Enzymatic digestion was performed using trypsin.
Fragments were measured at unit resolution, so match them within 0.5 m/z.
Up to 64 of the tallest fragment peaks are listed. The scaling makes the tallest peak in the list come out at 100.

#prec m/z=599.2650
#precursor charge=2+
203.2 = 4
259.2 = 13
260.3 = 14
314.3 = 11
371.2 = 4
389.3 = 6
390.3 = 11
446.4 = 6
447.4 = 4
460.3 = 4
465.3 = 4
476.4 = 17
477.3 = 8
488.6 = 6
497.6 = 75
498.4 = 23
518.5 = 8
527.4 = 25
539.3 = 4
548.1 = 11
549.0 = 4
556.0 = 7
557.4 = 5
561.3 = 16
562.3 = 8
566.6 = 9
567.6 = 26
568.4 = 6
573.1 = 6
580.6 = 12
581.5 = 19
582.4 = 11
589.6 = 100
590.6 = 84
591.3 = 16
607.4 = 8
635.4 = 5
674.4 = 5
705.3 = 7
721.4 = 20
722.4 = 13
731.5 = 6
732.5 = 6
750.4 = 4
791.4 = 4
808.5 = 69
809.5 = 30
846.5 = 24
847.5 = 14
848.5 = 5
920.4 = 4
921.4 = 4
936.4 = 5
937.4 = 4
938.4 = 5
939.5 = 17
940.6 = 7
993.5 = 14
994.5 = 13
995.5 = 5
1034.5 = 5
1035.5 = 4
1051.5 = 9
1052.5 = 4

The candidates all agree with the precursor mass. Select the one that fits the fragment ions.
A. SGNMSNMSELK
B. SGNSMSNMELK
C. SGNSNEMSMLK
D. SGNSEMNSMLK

Which one? A, SGNMSNMSELK. b and y ions matched to peaks: 16 for A, 11 for B, 9 for C and 7 for D.

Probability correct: 99%
Ion assignments:
b3	259.2
y2	260.3
y3-H2O	371.2
y3	389.3
b4	390.3
b5-NH3	460.3
y4	476.4
y9-H2O++	518.5
y9++	527.4
y10++	556.0
y5	607.4
b7-NH3	705.3
y6	721.4
y7	808.5
y7 isotope	809.5
b9-H2O	920.4
b9-NH3	921.4
b9	938.4
y8	939.5
y8 isotope	940.6
b10-NH3	1034.5
b10	1051.5
b10 isotope	1052.5